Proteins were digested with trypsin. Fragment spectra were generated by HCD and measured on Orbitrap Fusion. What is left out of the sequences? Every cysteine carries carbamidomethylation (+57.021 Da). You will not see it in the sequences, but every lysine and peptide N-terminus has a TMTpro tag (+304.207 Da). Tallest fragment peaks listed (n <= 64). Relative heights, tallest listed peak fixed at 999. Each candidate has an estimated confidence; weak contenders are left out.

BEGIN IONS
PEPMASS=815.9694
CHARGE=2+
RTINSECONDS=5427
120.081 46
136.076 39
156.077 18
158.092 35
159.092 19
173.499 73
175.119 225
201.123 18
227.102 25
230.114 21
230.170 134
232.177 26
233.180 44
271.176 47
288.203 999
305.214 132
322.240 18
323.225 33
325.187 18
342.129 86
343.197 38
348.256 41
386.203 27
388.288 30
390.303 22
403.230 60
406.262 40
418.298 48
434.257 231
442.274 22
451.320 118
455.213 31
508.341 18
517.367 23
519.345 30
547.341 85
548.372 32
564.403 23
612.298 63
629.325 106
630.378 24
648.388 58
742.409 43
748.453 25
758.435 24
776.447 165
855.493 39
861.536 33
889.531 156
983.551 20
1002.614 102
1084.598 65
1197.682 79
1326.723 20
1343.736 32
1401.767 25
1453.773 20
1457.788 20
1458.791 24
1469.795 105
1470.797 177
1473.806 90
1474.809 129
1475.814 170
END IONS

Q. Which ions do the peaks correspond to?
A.
y1: 175.119
y2: 288.203
y3: 403.230
y5: 629.325
y6: 742.409
y7: 855.493
y8: 983.551
y9: 1084.598
y10: 1197.682
b1: 434.257
b2: 547.341
b3: 648.388
b4: 776.447
b5: 889.531
b6: 1002.614
b9: 1343.736
y1-NH3: 158.092
y2-NH3: 271.176
y3-NH3: 386.203
y5-NH3: 612.298
b3-H2O: 630.378
b4-H2O: 758.435
a1: 406.262
a2: 519.345
a4: 748.453
a5: 861.536
PE internal: 227.102
TQ internal: 230.114
ITQ-H2O internal: 325.187
PED internal: 342.129
ITQ internal: 343.197
LPED internal: 455.213
intact tag: 305.214

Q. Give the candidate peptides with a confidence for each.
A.
1. EITQLLPEDLR [0.99]

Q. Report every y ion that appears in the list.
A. y1, y2, y3, y5, y6, y7, y8, y9 and y10.

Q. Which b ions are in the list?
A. b1, b2, b3, b4, b5, b6 and b9.